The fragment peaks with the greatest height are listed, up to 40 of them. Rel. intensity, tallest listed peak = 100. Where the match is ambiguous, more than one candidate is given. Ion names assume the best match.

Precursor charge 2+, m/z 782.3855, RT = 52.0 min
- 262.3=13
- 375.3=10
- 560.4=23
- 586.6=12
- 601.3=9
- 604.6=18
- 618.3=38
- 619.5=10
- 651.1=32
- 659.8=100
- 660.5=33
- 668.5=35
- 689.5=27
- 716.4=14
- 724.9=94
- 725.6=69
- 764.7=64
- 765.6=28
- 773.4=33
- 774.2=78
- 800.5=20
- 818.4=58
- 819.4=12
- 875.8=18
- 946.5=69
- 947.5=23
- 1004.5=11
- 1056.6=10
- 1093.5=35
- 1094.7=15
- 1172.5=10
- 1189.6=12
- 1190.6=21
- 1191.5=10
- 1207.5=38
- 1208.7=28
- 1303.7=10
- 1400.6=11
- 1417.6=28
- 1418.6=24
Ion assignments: {"724.9": "y12 2+", "946.5": "y8", "818.4": "y7", "1207.5": "y10", "618.3": "b5", "1093.5": "y9", "668.5": "y11 2+", "773.4": "precursor-H2O 2+", "1208.7": "y10 13C", "1417.6": "b12", "689.5": "y6", "1418.6": "b12 13C", "560.4": "y5", "947.5": "y8 13C", "1190.6": "y10-NH3", "800.5": "y7-H2O", "604.6": "y10 2+", "1094.7": "y9 13C", "262.3": "y2", "1189.6": "b10", "819.4": "y7 13C", "1004.5": "b8", "1400.6": "b12-NH3", "619.5": "b5 13C", "375.3": "y3", "1191.5": "y10-NH3 13C", "1172.5": "b10-NH3", "601.3": "b5-NH3"}
Proposed sequence: DIQNFKEENALDK
Chance of being right: 0.99
Modified residues: none
Mass error: -0.8 ppm
Matched intensity: 61%
Neutral mass: 1562.756 Da

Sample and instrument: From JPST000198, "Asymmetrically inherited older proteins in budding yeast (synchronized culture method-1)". Derived from Saccharomyces cerevisiae. The study looks for older proteins that are asymmetrically kept by budding yeast mother cells during division. Cells were synchronized in G1 with alpha-factor mating pheromone, then grown through one cycle while newly made proteins were labelled with a stable isotope amino acid. Mother and daughter cells were then separated and analysed in three datasets, each split into fractions. Experimental condition: material: mother cells; treatment: alpha-factor synchronization; time: one cell cycle after G1 release; fraction: fraction 3. Proteins were cut into peptides with trypsin. These spectra were measured on LTQ Orbitrap. Fragments were measured at unit resolution, so match them within 0.5 m/z.